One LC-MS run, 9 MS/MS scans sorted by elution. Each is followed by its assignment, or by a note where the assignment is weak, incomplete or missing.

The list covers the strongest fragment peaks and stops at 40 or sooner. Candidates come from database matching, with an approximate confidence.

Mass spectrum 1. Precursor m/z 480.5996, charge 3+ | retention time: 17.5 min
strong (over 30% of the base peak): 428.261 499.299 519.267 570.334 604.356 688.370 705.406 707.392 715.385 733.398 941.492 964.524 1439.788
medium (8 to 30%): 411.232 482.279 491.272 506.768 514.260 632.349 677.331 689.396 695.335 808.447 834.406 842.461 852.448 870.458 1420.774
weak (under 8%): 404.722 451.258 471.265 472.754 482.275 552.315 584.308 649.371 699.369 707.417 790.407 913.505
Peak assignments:
* 428.261 = y4
* 499.299 = y5
* 570.334 = y6
* 707.392 = y7
* 808.447 = y8
* 404.722 = y8^2
* 519.267 = b5
* 632.349 = b6
* 733.398 = b7
* 870.458 = b8
* 941.492 = b9
* 506.768 = b10^2
* 411.232 = y4-17
* 482.275 = y5-17
* 715.385 = b7-18
* 852.448 = b8-18
* 491.272 = a5
* 604.356 = a6
* 705.406 = a7
* 842.461 = a8
* 1439.788 = prec
Peptide call: RAYGALTHAAPGVR
Assignment confidence: 90%
Calculated monoisotopic mass: 1438.7793 Da; Precursor error: -1.6 ppm; Species: Caulobacter vibrioides

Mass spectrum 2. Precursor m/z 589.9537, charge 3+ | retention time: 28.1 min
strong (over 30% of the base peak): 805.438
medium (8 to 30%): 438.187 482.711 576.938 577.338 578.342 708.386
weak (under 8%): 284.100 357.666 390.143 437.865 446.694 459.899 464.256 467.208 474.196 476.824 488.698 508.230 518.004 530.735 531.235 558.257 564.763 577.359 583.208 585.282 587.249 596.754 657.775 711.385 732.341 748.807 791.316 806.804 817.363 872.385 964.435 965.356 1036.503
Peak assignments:
* 464.256 = y4
* 577.338 = y5
* 708.386 = y6
* 805.438 = y7
* 1036.503 = y9
* 732.341 = b6
* 446.694 = b7^2
* 530.735 = b9^2
* 585.282 = b5-18
* 357.666 = b6-18^2
* 587.249 = b10-18^2
Peptide call: LNHHTEC(cam)APMLFAAR
Assignment confidence: 90%
Calculated monoisotopic mass: 1766.8345 Da; Precursor error: +2.7 ppm; Species: Caulobacter vibrioides

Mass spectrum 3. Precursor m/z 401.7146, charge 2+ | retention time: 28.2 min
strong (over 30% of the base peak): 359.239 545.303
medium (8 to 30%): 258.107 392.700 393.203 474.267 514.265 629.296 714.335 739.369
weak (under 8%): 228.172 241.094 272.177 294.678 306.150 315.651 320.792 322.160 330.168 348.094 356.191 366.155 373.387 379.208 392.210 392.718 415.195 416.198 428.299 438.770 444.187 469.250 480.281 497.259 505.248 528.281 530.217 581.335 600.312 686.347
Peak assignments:
* 359.239 = y3
* 474.267 = y4
* 545.303 = y5
* 444.187 = b4
* 528.281 = y5-17
* 393.203 = prec-17^2
* 258.107 = int ADA
Peptide call: AWADALR
Assignment confidence: 90%
Calculated monoisotopic mass: 801.4133 Da; Precursor error: +1.6 ppm; Species: Caulobacter vibrioides

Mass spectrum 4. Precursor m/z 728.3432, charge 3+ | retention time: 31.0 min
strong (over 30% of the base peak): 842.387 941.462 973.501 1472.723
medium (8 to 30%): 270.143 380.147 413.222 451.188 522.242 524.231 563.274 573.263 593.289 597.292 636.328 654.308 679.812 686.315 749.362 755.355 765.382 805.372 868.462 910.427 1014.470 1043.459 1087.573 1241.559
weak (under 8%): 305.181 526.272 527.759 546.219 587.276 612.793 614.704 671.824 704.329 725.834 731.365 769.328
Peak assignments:
* 305.181 = y3
* 597.292 = y5
* 654.308 = y6
* 755.355 = y7
* 842.387 = y8
* 941.462 = y9
* 593.289 = b6
* 765.382 = b8
* 1043.459 = b10
* 910.427 = b9-18
* 380.147 = int TYD
Peptide call: ALTGSYATYDAQVSTGYETGK
Assignment confidence: 90%
Calculated monoisotopic mass: 2182.0066 Da; Precursor error: +0.5 ppm; Species: Caulobacter vibrioides

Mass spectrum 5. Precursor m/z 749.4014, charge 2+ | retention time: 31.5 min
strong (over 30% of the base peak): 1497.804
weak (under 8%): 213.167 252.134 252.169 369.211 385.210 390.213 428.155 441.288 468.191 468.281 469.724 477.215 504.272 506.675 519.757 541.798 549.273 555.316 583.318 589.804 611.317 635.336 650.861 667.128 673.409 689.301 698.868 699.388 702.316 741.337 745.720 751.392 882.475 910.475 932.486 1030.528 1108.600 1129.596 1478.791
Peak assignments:
* 390.213 = y4
* 673.409 = y7
* 1030.528 = y11
* 1129.596 = y12
* 698.868 = y15^2
* 369.211 = b4
* 468.281 = b5
* 583.318 = b6
* 1108.600 = b12
* 555.316 = a6
* 1497.804 = prec
Peptide call: TPGLVDGQGAVLASGR
Assignment confidence: 90%
Calculated monoisotopic mass: 1496.7947 Da; Precursor error: -4.3 ppm; Species: Caulobacter vibrioides

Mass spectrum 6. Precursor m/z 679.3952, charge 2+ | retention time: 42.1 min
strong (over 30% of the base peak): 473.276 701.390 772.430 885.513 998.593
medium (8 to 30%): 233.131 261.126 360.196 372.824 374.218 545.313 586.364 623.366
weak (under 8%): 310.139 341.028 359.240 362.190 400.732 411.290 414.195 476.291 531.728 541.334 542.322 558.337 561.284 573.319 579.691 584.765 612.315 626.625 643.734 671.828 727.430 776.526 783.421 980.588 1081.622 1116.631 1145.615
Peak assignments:
* 359.240 = y3
* 701.390 = y6
* 885.513 = y8
* 998.593 = y9
* 1145.615 = y10
* 573.319 = y10^2
* 360.196 = b3
* 473.276 = b4
* 586.364 = b5
* 772.430 = b7
* 980.588 = y9-18
* 233.131 = int M(ox)L-28
* 261.126 = int M(ox)L
* 414.195 = int ADQV
Peptide call: IVM(ox)LLADQVAIR
Assignment confidence: 99%
Calculated monoisotopic mass: 1356.7799 Da; Precursor error: -3.0 ppm; Species: Caulobacter vibrioides

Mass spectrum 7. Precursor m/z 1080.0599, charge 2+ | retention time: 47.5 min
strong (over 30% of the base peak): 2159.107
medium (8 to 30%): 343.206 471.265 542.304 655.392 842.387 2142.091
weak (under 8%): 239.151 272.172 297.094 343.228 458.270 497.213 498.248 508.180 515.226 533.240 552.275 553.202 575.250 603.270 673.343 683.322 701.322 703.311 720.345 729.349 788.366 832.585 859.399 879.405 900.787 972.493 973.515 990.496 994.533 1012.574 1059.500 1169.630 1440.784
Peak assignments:
* 272.172 = y2
* 343.206 = y3
* 471.265 = y4
* 542.304 = y5
* 655.392 = y6
* 1169.630 = y11
* 1440.784 = y14
* 533.240 = b5
* 990.496 = b10
* 994.533 = y9-17
* 515.226 = b5-18
* 788.366 = b8-18
* 859.399 = b9-18
* 972.493 = b10-18
* 2159.107 = prec
Peptide call: MNSSISVSALSADQILAQAPR
Assignment confidence: 90%
Calculated monoisotopic mass: 2158.1052 Da; Precursor error: +0.0 ppm; Species: Caulobacter vibrioides

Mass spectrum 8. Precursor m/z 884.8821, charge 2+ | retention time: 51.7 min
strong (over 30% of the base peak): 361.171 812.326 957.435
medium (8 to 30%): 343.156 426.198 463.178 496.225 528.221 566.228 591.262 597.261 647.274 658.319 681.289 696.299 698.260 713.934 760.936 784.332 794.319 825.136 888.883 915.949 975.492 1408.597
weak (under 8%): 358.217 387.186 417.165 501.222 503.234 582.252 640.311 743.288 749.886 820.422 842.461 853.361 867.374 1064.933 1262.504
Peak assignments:
* 361.171 = y4
* 957.435 = y9
* 812.326 = b7
* 1408.597 = b12
* 343.156 = y4-18
* 794.319 = b7-18
* 784.332 = a7
* 387.186 = int TPST
Peptide call: FEGFEMAPPDWTPSTG
Assignment confidence: 60%
Competing matches: another sequence or form [40%]

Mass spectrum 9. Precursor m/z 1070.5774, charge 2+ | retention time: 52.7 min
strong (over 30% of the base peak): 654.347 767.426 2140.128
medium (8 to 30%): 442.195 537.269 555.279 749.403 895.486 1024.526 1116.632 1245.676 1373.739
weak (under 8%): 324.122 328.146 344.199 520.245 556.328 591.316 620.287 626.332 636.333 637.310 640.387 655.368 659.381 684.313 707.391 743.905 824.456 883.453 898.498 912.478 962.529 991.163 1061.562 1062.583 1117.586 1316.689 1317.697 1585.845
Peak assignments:
* 659.381 = y7
* 1116.632 = y11
* 1245.676 = y12
* 1316.689 = y13
* 1373.739 = y14
* 743.905 = y15^2
* 1585.845 = y16
* 442.195 = b4
* 555.279 = b5
* 654.347 = b6
* 767.426 = b7
* 824.456 = b8
* 895.486 = b9
* 1024.526 = b10
* 324.122 = b3-17
* 537.269 = b5-18
* 636.333 = b6-18
* 637.310 = b6-17
* 1061.562 = prec-18^2
* 344.199 = int PFV
* 1317.697 = y13 isotope
Peptide call: NPETLVIGAEPFVNGVASAVR
Assignment confidence: 90%
Calculated monoisotopic mass: 2139.1324 Da; Precursor error: +3.7 ppm; Species: Caulobacter vibrioides

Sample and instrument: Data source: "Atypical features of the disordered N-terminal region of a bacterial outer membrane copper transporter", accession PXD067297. The sample was taken from Caulobacter vibrioides NA1000. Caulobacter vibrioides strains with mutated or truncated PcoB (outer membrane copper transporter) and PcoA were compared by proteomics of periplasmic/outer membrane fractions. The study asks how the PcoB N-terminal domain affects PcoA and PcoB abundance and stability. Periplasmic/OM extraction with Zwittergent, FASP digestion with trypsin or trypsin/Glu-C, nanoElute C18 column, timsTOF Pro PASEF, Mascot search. The sample: strain: NA1000; medium: PYE. The enzyme used for digestion was trypsin. Run on timsTOF Pro.